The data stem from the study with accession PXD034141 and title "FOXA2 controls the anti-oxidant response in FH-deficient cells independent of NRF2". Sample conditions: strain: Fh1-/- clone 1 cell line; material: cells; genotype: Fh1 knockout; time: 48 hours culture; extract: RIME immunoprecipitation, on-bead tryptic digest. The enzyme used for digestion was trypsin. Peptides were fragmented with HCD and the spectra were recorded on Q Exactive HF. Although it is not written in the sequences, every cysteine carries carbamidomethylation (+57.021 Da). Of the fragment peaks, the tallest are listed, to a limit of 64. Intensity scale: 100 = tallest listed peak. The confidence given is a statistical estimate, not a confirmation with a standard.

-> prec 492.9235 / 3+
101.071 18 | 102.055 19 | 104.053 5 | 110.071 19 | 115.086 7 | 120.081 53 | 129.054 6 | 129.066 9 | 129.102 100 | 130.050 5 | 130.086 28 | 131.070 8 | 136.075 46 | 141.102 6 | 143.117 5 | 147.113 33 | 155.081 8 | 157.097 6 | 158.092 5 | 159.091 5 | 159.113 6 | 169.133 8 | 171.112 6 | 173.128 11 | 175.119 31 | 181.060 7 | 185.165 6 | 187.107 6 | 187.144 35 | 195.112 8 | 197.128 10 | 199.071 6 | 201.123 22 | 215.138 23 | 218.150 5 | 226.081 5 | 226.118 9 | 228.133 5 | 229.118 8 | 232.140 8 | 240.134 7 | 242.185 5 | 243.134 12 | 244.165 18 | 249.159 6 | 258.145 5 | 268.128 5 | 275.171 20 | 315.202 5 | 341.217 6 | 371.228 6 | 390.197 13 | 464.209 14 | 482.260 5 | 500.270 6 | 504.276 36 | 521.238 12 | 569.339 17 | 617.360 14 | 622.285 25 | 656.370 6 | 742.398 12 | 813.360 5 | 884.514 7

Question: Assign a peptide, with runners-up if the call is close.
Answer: LEKLEEITMDGAK [very strong]

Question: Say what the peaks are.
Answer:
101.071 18 ? | 102.055 19 imm E | 104.053 5 imm M | 110.071 19 ? | 115.086 7 ? | 120.081 53 ? | 129.054 6 ? | 129.066 9 ? | 129.102 100 y1-18 | 130.050 5 ? | 130.086 28 y1-17 | 131.070 8 ? | 136.075 46 ? | 141.102 6 ? | 143.117 5 ? | 147.113 33 y1 | 155.081 8 ? | 157.097 6 ? | 158.092 5 ? | 159.091 5 ? | 159.113 6 ? | 169.133 8 ? | 171.112 6 ? | 173.128 11 ? | 175.119 31 ? | 181.060 7 ? | 185.165 6 ? | 187.107 6 ? | 187.144 35 ? | 195.112 8 ? | 197.128 10 ? | 199.071 6 ? | 201.123 22 y2-17 | 215.138 23 a2 | 218.150 5 y2 | 226.081 5 ? | 226.118 9 ? | 228.133 5 ? | 229.118 8 ? | 232.140 8 ? | 240.134 7 ? | 242.185 5 ? | 243.134 12 b2 | 244.165 18 ? | 249.159 6 ? | 258.145 5 y3-17 | 268.128 5 ? | 275.171 20 y3 | 315.202 5 ? | 341.217 6 ? | 371.228 6 b3 | 390.197 13 y4 | 464.209 14 ? | 482.260 5 ? | 500.270 6 int. EKLE | 504.276 36 ? | 521.238 12 y5 | 569.339 17 ? | 617.360 14 ? | 622.285 25 y6 | 656.370 6 ? | 742.398 12 b6 | 813.360 5 ? | 884.514 7 ?

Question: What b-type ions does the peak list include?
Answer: b2, b3 and b6.

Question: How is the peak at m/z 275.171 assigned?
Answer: That's y3 at m/z 275.171, in other words the last 3 residues (GAK), charge 1+.